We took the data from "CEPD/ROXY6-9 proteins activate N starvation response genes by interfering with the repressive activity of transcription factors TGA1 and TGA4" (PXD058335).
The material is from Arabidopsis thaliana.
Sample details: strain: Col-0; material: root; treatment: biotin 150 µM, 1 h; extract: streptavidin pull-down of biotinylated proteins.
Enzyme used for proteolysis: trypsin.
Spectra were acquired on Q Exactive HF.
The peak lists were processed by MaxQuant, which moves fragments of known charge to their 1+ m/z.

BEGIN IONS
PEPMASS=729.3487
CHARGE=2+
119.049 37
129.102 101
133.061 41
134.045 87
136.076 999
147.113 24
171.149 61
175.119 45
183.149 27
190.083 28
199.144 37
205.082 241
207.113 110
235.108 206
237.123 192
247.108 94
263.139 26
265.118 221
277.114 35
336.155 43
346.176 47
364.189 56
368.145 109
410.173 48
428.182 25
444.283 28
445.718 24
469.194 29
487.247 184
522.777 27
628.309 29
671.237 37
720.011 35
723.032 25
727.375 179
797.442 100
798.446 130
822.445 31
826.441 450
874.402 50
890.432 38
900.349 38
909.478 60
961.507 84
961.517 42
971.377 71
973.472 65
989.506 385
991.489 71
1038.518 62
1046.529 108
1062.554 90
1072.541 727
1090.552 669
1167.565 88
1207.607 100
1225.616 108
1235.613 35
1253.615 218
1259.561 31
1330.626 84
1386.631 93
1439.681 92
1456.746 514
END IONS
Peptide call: VVDREQVYTYAD
Estimated confidence: 99%
Alternative assignments: -
PTMs: none | Backbone bonds with an ion: 7 of 11 | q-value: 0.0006 | Specificity: one end was not made by the enzyme | Stretches of unproven order: D3-Q6
Annotated peaks: imm(Y) (136.076), b9-H2O (1072.541), b9 (1090.552), b7 (826.441), b8 (989.506), y2 (205.082), int(YT) (265.118), b10 (1253.615), int(YA) (235.108), int(YT-CO) (237.123), b6 (727.375), a7 (798.446), int(YA-CO) (207.113), y3 (368.145), a10 (1225.616), int(YT-H2O) (247.108), a9 (1062.554), y1 (134.045), a8 (961.507), a2 (171.149), b6++ (364.189), int(YTY-H2O) (410.173), int(TYA) (336.155), b2 (199.144), b10-H2O (1235.613), y10 (1259.561), y4 (469.194), int(VY) (263.139), int(YTY) (428.182)